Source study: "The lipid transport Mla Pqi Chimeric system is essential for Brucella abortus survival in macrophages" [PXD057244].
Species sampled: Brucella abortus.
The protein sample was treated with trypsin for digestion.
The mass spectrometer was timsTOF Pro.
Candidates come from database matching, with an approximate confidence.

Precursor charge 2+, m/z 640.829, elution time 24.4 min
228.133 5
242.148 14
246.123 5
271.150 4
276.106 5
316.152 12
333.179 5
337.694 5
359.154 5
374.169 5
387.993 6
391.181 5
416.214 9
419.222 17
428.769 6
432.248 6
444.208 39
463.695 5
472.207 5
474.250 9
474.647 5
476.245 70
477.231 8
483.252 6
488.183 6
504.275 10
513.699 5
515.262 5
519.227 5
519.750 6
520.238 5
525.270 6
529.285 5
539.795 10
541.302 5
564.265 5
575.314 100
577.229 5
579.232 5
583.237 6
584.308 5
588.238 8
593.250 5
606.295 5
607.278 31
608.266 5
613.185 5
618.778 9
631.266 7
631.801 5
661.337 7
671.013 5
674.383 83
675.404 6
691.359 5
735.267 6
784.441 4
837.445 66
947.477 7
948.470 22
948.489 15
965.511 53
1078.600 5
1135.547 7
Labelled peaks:
419.222  y5+
476.245  y6+ +G
575.314  y7+ +V
674.383  y8+ +V
337.694  y8++
837.445  y9+ +Y
965.511  y10+ +Q
483.252  y10++
1078.600  y11+ +I
539.795  y11++
316.152  b3+ +SDI
444.208  b4+ +Q
607.278  b5+ +Y
947.477  y10-H2O+
948.470  y10-NH3+
474.250  y10-H2O++
416.214  a4+
242.148  internal IQ
520.238  internal DIQY
Peptide call: SDIQYVVGGAGSK, 99%
Molecular formula: C55H89N15O20
Bond coverage: 7 of 12
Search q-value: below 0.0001
From protein: RbsB-1, ribose ABC transporter (rbsB-1, Q57EI7)
Position in protein: 241-253
Species: Brucella abortus
Precursor neutral mass: 1279.643 Da